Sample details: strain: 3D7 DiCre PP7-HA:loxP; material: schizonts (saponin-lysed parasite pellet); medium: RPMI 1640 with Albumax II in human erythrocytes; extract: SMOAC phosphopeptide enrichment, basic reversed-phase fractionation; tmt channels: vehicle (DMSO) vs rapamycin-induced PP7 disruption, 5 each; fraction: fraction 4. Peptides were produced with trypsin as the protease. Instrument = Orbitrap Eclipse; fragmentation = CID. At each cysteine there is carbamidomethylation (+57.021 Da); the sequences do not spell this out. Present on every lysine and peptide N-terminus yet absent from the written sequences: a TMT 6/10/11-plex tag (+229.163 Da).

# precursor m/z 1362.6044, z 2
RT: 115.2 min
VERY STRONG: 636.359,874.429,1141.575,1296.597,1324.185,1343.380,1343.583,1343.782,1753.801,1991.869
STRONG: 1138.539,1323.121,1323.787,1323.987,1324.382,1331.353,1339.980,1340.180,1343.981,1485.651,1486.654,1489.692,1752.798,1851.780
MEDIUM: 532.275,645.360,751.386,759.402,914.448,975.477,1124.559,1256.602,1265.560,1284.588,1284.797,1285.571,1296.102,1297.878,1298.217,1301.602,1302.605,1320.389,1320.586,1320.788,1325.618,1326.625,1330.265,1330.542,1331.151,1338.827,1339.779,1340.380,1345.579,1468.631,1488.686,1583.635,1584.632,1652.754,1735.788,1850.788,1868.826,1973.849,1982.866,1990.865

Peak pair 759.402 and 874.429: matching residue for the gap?
Observed difference: 115.027. Matching residue: aspartate (D). Residue mass: 115.027.

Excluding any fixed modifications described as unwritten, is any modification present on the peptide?
The answer is yes: phosphorylation on S10.

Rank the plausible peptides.
1. GNMINDTYYS[+79.9663]DNIYDMEK (0.99)

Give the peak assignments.
b(6): 874.429
y(7): 1141.575
y(3): 636.359
b(11)-H3PO4 isotope: 1486.654
y(12)-H3PO4: 1752.798
b(11)-H3PO4: 1485.651
y(10)-H3PO4 isotope: 1489.692
y(12) isotope: 1851.780
b(8): 1138.539
y(10)-H3PO4: 1488.686
b(11) isotope: 1584.632
y(8): 1256.602
b(9)-NH3: 1284.588
y(5): 914.448
b(4): 645.360
b(5): 759.402
y(12): 1850.788
b(15)-H3PO4: 1990.865
b(3): 532.275
b(7): 975.477
b(11): 1583.635
y(9)-H3PO4 isotope: 1326.625
b(9) isotope: 1302.605
y(4): 751.386
b(9): 1301.602
y(7)-NH3: 1124.559
y(9)-H3PO4: 1325.618

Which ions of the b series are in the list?
b3, b4, b5, b6, b7, b8, b9 and b11.

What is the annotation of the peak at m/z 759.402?
It is b(5) at m/z 759.402: the first 5 residues (GNMIN), charge 1+.

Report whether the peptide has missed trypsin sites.
Zero missed sites.

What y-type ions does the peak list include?
y3, y4, y5, y7, y8 and y12.